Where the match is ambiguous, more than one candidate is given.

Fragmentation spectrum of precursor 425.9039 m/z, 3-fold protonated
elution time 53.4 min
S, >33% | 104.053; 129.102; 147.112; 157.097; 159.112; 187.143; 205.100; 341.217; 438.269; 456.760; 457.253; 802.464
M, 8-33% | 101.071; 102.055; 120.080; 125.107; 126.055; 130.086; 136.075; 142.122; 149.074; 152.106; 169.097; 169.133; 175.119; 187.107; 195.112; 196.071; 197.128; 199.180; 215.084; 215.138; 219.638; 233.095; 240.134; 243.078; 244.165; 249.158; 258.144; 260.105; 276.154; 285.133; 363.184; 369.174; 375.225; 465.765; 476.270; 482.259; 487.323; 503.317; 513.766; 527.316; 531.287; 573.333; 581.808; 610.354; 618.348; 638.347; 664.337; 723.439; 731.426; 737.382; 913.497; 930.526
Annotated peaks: 147.112: y1+ +K | 276.154: y2+ +E | 375.225: y3+ +V | 503.317: y4+ +K | 618.348: y5+ +D | 731.426: y6+ +L | 802.464: y7+ +A | 930.526: y8+ +Q | 465.765: y8++ | 531.287: y9++ +M | 581.808: y10++ +T | 215.138: b2+ +LT | 129.102: y1-H2O+ | 130.086: y1-NH3+ | 258.144: y2-H2O+ | 913.497: y8-NH3+ | 456.760: y8-H2O++ | 457.253: y8-NH3++ | 197.128: b2-H2O+ | 187.143: a2+ | 638.347: precursor++ | 101.071: Imm-Q | 102.055: Imm-E | 104.053: Imm-M
Putative peptide: LTMQALDKVEK [99%]
Chemical formula: C55H98N14O18S | Intensity explained: 45% | Bond coverage: 10 of 10 | Precursor neutral mass: 1274.690 Da
Probably mixed in: IKPAAELIPPPK/3 at m/z 425.27, with 244.165: y2+ | 341.217: y3+ | 438.269: y4+ | 610.354: b6+ | 723.439: b7+

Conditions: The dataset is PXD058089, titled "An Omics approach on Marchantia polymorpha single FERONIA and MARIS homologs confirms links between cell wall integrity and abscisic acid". Material from Marchantia polymorpha was analysed. The study compares Marchantia polymorpha knock-down mutants of the FERONIA homolog (Mpfer-1) and the MARIS homolog (Mpmri-1) with wild-type Tak-1 and Tak-2 by transcriptomics and proteomics. It asks how these cell wall integrity components regulate defense and abscisic acid responses. The sample: run type: fraction series; material: thallus with rhizoids; pooled conditions: Tak-1, Tak-2, Mpfer-1, Mpmri-1; extract: strong cation exchange fractionation; fraction: SCX fraction 8. The protease here was trypsin. The spectra come from Q Exactive Plus, and fragmentation was by HCD.